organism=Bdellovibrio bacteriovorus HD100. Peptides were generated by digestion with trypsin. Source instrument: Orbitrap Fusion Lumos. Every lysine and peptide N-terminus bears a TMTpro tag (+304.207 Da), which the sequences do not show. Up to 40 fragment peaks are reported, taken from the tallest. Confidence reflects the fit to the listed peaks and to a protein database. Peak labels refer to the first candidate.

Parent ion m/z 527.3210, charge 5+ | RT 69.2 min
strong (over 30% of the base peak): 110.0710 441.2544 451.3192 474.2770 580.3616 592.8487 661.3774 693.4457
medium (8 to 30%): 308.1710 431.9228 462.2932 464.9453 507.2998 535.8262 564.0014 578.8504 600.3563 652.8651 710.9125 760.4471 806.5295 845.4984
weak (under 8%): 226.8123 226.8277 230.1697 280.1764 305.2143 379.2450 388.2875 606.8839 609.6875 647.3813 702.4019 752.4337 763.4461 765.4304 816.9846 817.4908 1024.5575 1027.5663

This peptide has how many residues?
It contains 15 residues.

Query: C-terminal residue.
Residue: lysine (K).

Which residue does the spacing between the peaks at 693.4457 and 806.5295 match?
The spacing of 113.0838 matches leucine or isoleucine (L/I), whose residue mass is 113.0841.

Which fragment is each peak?
451.32 is y1, 580.36 is y2, 693.45 is y3, 806.53 is y4, 606.88 is y8^2+, 462.29 is b3^2+, 535.83 is b4^2+, 592.85 is b5^2+, 661.38 is b6^2+, 441.25 is b6^3+, 710.91 is b7^2+, 474.28 is b7^3+, 760.45 is b8^2+, 507.30 is b8^3+, 816.98 is b9^2+, 845.50 is b10^2+, 564.00 is b10^3+, 609.69 is b11^3+, 647.38 is b12^3+, 652.87 is b6-17^2+, 702.40 is b7-17^2+, 308.17 is IGH internal, 110.07 is immonium H, 305.21 is whole tag, 817.49 is b9^2+ M+1

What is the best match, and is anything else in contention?
AKDFNHVVIGHILEK
Probability correct: 0.99

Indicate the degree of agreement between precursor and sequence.
Calculated m/z 527.3209 implies an error of +0.1 ppm.